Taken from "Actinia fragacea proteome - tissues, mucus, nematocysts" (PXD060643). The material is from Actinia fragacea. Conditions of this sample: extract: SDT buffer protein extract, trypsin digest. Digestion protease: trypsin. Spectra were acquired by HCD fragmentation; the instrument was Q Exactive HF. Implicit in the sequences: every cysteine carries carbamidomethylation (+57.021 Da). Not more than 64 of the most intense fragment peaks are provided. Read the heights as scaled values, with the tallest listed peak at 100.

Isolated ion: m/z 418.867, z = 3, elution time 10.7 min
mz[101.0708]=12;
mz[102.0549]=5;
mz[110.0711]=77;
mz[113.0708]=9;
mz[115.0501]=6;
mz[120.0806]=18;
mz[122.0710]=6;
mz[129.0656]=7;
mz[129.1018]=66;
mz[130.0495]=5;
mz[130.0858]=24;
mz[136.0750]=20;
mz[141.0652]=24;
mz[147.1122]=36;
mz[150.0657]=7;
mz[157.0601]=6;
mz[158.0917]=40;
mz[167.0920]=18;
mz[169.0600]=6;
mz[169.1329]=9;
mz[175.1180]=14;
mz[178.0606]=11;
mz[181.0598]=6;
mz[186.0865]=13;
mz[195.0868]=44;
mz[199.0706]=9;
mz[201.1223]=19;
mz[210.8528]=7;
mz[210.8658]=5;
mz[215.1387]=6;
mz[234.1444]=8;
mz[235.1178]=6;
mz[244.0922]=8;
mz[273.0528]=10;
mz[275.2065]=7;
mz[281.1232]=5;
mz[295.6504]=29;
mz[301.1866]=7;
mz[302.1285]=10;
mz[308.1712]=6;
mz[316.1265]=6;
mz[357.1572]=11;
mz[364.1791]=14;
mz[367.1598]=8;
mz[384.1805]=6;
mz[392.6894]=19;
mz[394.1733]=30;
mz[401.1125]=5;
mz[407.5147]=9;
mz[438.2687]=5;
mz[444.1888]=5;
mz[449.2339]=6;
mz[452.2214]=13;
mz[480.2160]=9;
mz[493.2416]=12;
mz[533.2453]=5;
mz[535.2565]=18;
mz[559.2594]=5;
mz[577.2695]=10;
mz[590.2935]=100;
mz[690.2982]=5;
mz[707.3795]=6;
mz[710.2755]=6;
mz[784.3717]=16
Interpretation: NAGDIGHPVCSK (99%)
Modifications: only the fixed ones | Chemical formula: C51H83N17O18S | Theoretical neutral mass: 1253.5823 Da | Bonds covered: 9 of 11 | Protein: Uncharacterized protein LOC116308701 (LOC116308701, A0A6P8J5P9) | Precursor neutral mass: 1253.579 Da
Assignments: 101.0708 is int. AG-CO, 110.0711 is imm H, 129.0656 is int. AG, 129.1018 is y1-H2O, 130.0858 is y1-NH3, 147.1122 is y1, 158.0917 is a2, 167.0920 is int. GH-CO, 169.0600 is b2-NH3, 186.0865 is b2, 195.0868 is int. GH, 234.1444 is y2, 235.1178 is int. HP, 244.0922 is int. AGD, 295.6504 is y5²⁺, 308.1712 is int. IGH, 357.1572 is int. PVC, 364.1791 is y6²⁺, 384.1805 is y7-NH3²⁺, 392.6894 is y7²⁺, 394.1733 is y3, 444.1888 is int. PVCS, 449.2339 is y8²⁺, 493.2416 is y4, 535.2565 is y10²⁺, 590.2935 is y5, 784.3717 is y7